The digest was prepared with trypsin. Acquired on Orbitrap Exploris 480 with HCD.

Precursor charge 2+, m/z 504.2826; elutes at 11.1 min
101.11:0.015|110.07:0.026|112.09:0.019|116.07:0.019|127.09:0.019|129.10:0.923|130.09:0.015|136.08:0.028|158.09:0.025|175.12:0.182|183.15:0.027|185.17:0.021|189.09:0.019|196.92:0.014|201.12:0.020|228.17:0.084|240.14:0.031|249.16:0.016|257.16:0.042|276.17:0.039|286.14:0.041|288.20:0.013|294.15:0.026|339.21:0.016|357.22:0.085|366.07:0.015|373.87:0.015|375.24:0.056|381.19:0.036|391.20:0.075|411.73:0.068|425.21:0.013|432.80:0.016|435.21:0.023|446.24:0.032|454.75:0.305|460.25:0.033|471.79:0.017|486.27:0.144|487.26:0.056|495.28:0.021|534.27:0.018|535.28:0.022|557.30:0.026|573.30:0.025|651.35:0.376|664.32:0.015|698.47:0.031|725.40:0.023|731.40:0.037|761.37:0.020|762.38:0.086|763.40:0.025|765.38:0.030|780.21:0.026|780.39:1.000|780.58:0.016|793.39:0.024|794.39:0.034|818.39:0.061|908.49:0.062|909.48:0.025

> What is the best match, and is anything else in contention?
VKEFISER
Confidence: 0.98

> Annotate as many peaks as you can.
immonium K at 101.11, immonium R-NH3 at 112.09, y1-NH3 at 158.09, y1 at 175.12, internal IS at 201.12, b2 at 228.17, b3-H2O at 339.21, b3 at 357.22, y3 at 391.20, y7-NH3^2+ at 446.24, y7^2+ at 454.75, y4-H2O at 486.27, b4-NH3 at 487.26, parent-H2O^2+ at 495.28, y5 at 651.35, y6-H2O at 762.38, y6 at 780.39, y7 at 908.49

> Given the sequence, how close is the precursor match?
The calculated m/z is 504.2796, so the error is +5.9 ppm.

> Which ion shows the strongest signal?
That peak, m/z 780.39, is y6: the last 6 residues (EFISER), charge 1+.

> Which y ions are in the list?
y1, y3, y5, y6 and y7.

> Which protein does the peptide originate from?
Endonuclease MutS2 (mutS2, A0A4P6HK61, Solidesulfovibrio carbinolicus), residues 168 to 175.